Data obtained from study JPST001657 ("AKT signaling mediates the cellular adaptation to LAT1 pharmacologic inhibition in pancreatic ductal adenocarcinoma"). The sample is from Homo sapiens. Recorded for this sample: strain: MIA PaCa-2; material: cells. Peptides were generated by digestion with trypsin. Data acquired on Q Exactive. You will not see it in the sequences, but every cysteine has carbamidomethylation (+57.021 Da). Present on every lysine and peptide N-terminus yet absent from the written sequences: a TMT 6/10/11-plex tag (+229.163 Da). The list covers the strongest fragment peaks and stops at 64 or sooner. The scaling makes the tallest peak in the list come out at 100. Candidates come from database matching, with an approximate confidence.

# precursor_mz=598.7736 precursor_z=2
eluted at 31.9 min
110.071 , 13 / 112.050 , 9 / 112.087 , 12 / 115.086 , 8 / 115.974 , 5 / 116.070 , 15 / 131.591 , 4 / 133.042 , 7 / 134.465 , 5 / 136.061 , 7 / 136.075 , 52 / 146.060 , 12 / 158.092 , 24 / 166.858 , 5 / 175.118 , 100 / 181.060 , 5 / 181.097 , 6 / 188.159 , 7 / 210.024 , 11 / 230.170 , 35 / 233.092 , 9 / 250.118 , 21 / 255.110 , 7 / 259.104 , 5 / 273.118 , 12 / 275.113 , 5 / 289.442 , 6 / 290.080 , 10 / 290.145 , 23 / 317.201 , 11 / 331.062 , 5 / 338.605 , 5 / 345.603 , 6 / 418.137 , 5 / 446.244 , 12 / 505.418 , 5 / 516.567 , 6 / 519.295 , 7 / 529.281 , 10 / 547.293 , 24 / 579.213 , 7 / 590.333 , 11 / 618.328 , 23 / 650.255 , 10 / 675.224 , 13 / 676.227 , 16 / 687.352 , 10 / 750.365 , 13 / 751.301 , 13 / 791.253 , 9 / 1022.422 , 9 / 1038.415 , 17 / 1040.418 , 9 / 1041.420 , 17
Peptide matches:
- SETACEDR (prob. 99%)
Mods: only the fixed ones; Formula: C43[13C]4H78N13[15N]O20S; Theoretical neutral mass: 1195.5342 Da; Bond coverage: 6 of 7; Source protein: Uridine-cytidine kinase-like 1 (UCKL1, Q9NWZ5); Location: 31-38; Residues whose order the peaks leave open: C5-E6
Identified fragments: 175.118 y1, 230.170 tag ion, 547.293 b3, 158.092 y1-NH3, 290.145 y2, 618.328 b4, 751.301 y6, 446.244 b2, 273.118 y2-NH3, 112.087 R-NH3 immonium, 590.333 a4, 317.201 b1, 529.281 b3-H2O, 650.255 y5, 1022.422 b7, 133.042 C(cam) immonium, 519.295 a3, 579.213 y4